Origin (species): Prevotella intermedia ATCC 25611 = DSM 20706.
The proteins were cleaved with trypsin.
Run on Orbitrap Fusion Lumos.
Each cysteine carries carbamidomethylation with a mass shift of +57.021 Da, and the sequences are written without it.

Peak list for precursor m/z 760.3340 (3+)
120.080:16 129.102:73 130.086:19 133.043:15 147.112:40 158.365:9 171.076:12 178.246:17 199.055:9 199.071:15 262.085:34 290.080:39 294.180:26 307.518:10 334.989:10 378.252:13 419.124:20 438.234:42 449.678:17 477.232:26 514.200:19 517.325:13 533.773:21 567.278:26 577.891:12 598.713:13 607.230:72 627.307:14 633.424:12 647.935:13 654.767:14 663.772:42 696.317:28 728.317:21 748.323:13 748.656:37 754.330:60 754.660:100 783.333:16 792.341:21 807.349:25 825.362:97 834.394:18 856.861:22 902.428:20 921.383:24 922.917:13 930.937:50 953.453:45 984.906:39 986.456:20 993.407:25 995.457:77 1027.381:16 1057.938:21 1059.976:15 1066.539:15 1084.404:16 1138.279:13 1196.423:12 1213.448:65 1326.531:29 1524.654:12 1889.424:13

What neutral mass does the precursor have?
Take the m/z, subtract 1.00728, multiply what remains by 3, and you get 2277.980 Da.

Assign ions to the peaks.
y1	147.112
y2	294.180
y4	438.234
y5	567.278
y6	696.317
y7	825.362
y8	953.453
y8^2	477.232
y9	1066.539
y9^2	533.773
y15^2	902.428
y16^2	930.937
y17^2	995.457
y18^2	1059.976
b2	290.080
b3	419.124
b7^2	449.678
b8	1027.381
b8^2	514.200
b9	1084.404
b10	1213.448
b10^2	607.230
b11	1326.531
b11^2	663.772
b13^2	792.341
b14^2	856.861
b15^2	921.383
b17^2	993.407
y1-18	129.102
y1-17	130.086
y7-18	807.349
y17-18^2	986.456
b10-17	1196.423
b10-17^2	598.713
b11-18^2	654.767
b13-18^2	783.333
b17-17^2	984.906
b18-18^2	1057.938
a1	133.043
a2	262.085
prec-18^3	754.330
prec-17^3	754.660
Imm-F	120.080

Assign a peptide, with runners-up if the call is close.
CEEGHREEGELKEEEGSFK
Reliability: 99%